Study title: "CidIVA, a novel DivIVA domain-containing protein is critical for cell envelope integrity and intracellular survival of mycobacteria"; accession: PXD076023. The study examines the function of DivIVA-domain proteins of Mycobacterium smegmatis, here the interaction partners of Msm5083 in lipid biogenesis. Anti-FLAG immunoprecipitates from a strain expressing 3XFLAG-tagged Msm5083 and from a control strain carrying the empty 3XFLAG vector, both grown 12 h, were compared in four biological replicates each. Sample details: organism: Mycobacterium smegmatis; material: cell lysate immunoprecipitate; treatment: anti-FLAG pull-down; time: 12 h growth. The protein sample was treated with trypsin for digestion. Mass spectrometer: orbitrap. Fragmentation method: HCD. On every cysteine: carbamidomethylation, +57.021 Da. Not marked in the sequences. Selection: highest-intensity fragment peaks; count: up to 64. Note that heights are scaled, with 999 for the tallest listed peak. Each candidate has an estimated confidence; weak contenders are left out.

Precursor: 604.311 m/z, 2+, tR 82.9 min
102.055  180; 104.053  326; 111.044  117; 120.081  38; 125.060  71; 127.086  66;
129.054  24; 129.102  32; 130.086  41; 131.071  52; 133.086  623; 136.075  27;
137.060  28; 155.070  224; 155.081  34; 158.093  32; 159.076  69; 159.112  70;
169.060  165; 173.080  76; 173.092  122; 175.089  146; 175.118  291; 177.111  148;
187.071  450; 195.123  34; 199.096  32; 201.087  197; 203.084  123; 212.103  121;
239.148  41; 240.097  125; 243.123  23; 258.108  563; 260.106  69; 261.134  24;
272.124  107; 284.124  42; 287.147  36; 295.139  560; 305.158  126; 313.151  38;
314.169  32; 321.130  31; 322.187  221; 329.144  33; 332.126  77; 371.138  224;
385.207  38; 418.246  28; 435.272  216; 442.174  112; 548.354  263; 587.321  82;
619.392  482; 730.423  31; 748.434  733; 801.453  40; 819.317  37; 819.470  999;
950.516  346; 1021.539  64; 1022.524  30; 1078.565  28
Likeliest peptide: EGAMAEALLFR - 99%
Elemental formula: C53H86N14O16S
Intensity explained: 72%
Bonds covered: 10 of 10
Order not fixed by the main ion series: none
Fragment assignments: 175.12 y1+; 322.19 y2+; 435.27 y3+; 548.35 y4+; 619.39 y5+; 748.43 y6+; 819.47 y7+; 950.52 y8+; 1021.54 y9+; 1078.57 y10+; 187.07 b2+; 258.11 b3+; 158.09 y1-NH3+; 305.16 y2-NH3+; 418.25 y3-NH3+; 730.42 y6-H2O+; 801.45 y7-H2O+; 169.06 b2-H2O+; 240.10 b3-H2O+; 371.14 b4-H2O+; 442.17 b5-H2O+; 102.06 a1+; 159.08 a2+; 173.09 int(AE-CO); 175.09 int(AM-CO); 201.09 int(AE); 203.08 int(AM); 260.11 int(GAM); 272.12 int(AEA); 314.17 int(EAL); 332.13 int(MAE); 385.21 int(AEAL); 104.05 imm M; 120.08 imm F